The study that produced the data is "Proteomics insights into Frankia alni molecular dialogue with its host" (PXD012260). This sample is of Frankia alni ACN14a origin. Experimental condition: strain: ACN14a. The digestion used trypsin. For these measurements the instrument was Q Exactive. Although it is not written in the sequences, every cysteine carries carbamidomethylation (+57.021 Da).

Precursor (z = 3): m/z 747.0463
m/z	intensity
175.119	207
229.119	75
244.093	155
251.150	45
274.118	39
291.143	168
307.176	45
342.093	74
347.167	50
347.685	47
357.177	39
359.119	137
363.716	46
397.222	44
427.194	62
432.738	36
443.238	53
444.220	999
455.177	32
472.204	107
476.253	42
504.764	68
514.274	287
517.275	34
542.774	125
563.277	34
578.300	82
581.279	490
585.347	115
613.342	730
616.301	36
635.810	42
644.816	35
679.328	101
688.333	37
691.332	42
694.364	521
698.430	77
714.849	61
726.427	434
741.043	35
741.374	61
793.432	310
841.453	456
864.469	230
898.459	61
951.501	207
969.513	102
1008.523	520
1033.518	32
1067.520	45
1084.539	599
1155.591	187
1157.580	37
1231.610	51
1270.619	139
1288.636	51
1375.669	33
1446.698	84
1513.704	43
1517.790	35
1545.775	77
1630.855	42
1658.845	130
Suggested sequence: RGGTAAVLDQDFGSAVIHPGDR, very high
Calculated mass: 2238.1141 Da
Mass error: +1.3 ppm
Intensity explained: 97%
Backbone bonds with an ion: 16 of 21
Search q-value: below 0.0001
Precursor neutral mass: 2238.117 Da
Peak assignments:
ion	m/z
y1	175.119
internal LD	229.119
internal DQ	244.093
internal IH	251.150
y5²⁺	291.143
b7²⁺	307.176
y3	347.167
y6²⁺	347.685
internal LDQ	357.177
internal DQD	359.119
b8²⁺	363.716
y7²⁺	397.222
y4-NH3	427.194
y8²⁺	432.738
b5	443.238
y4	444.220
internal LDQD	472.204
y9²⁺	476.253
y10²⁺	504.764
b6	514.274
b11²⁺	542.774
y11²⁺	578.300
y5	581.279
a7	585.347
b7	613.342
b12²⁺	616.301
y12²⁺	635.810
b13²⁺	644.816
b14-H2O²⁺	679.328
b14²⁺	688.333
y13-NH3²⁺	691.332
y6	694.364
a8	698.430
b15-H2O²⁺	714.849
b8	726.427
precursor-H2O³⁺	741.043
precursor-NH3³⁺	741.374
y7	793.432
b9	841.453
y8	864.469
b18²⁺	898.459
y9	951.501
b10	969.513
y10	1008.523
b11-NH3	1067.520
b11	1084.539
y11	1155.591
b12	1231.610
y12	1270.619
b13	1288.636
b14	1375.669
b15	1446.698
y14	1513.704
b16	1545.775
a17	1630.855
b17	1658.845